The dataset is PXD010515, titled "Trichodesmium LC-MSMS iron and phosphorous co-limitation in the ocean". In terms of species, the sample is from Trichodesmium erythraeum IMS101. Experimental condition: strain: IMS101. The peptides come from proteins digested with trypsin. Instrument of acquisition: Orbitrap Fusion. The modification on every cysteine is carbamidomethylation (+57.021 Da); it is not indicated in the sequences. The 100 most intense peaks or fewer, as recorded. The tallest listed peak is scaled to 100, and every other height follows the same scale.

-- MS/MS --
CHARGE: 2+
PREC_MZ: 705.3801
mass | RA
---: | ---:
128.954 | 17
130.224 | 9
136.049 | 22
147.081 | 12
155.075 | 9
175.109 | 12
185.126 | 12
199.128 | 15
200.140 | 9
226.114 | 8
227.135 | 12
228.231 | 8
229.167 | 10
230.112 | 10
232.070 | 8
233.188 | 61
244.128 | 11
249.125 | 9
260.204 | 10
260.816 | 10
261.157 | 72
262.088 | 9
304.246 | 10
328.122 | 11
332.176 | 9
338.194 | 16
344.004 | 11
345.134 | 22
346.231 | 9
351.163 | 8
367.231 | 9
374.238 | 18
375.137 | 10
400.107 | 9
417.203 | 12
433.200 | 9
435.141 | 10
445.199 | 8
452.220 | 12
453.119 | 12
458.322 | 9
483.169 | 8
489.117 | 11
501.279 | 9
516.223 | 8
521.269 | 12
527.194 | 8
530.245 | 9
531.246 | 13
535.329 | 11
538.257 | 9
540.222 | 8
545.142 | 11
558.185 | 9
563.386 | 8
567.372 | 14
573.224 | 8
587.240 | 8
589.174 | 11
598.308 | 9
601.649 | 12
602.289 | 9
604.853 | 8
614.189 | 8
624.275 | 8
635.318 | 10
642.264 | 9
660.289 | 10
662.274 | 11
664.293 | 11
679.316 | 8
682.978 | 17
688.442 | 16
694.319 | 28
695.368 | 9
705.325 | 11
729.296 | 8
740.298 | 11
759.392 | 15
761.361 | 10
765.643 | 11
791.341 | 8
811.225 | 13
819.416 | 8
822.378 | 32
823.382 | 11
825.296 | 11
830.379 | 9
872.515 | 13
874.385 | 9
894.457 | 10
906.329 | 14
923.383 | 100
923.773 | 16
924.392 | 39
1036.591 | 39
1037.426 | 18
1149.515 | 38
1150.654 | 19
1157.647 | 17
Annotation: 452.220 (y3), 694.319 (y5), 822.378 (y6), 261.157 (b2), 374.238 (b3), 823.382 (y6 13C)
Candidates, best first: {"FLLITQNQNYR": "good, 90%"}
Molecular formula: C64H100N18O18
Monoisotopic mass: 1408.7463 Da
Explained intensity: 12%
Bond coverage: 5 of 10
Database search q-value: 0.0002
Species: Trichodesmium erythraeum